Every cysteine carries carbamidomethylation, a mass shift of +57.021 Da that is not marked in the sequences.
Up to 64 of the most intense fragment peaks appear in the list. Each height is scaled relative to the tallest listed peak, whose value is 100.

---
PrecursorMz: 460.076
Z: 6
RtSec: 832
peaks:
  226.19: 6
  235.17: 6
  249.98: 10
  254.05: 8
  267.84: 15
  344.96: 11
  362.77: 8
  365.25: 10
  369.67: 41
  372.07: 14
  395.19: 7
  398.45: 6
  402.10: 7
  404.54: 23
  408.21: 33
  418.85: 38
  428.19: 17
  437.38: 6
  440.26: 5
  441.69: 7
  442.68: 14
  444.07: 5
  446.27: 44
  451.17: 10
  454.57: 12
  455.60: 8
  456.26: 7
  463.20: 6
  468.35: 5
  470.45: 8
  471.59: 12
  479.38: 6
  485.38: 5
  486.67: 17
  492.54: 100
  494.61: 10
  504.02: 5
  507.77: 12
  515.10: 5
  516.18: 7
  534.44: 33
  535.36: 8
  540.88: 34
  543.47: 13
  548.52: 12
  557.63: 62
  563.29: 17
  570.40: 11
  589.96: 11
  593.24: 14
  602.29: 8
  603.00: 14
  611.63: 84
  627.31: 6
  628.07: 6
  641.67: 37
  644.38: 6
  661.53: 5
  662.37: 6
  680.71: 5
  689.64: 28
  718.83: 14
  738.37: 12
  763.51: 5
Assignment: SAREAEKHFGPAPGVPHSHTKPYVR (99%)
Modified residues: none
Chemical formula: C123H187N39O34
Calculated mass: 2754.4103 Da
Explained intensity: 43%
Bonds covered: 9 of 24
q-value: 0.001
Precursor neutral mass: 2754.412 Da
Peak labels: 437.38: y3 +YVR, 534.44: y4 +P, 267.84: y4++, 662.37: y5 +K, 763.51: y6 +T, 611.63: y10++, 689.64: y12++ +GV, 738.37: y13++ +P, 492.54: y13+++, 557.63: b10++, 641.67: b12++ +PA, 428.19: b12+++, 718.83: b14++ +PG, 627.31: b6-NH3, 548.52: y15+++ or b10-H2O++, 535.36: y4 M+1

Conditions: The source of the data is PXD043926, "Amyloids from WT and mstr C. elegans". Source organism: Caenorhabditis elegans. The sample: strain: N2; genotype: wild type; material: whole worms; time: young adult; extract: amyloid enrichment (water-recovered, NaCl-precipitated insoluble fraction). Proteins were digested with trypsin. Instrument = Orbitrap Fusion Lumos; fragmentation = HCD. Fragment m/z values are accurate only to about 0.5.